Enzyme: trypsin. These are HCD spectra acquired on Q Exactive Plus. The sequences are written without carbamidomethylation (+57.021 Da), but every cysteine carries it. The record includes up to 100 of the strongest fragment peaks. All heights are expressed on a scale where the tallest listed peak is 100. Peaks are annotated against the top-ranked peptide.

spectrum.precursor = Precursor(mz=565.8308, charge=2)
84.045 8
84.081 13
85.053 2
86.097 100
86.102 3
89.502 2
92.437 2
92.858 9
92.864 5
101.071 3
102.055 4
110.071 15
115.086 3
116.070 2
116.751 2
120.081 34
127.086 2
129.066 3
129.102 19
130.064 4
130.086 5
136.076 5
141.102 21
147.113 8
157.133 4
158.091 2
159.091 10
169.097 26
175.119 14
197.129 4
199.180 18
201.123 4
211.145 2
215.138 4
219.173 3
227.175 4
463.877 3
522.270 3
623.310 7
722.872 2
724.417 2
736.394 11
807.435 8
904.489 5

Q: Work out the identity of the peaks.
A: 175.119 is y1, 522.270 is y4, 623.310 is y5, 736.394 is y6, 807.435 is y7, 904.489 is y8, 227.175 is b2, 158.091 is y1-NH3, 199.180 is a2, 141.102 is PA-CO internal, 169.097 is PA internal, 197.129 is LT-H2O internal, 211.145 is LP internal, 215.138 is LT internal, 84.045 is imm. E-H2O, 86.097 is imm. L/I, 102.055 is imm. E, 120.081 is imm. F

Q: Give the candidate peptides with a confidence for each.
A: LLPALTEAFR
Conf.: 0.99
Close rivals: none in contention

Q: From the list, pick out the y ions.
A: y1, y4, y5, y6, y7 and y8.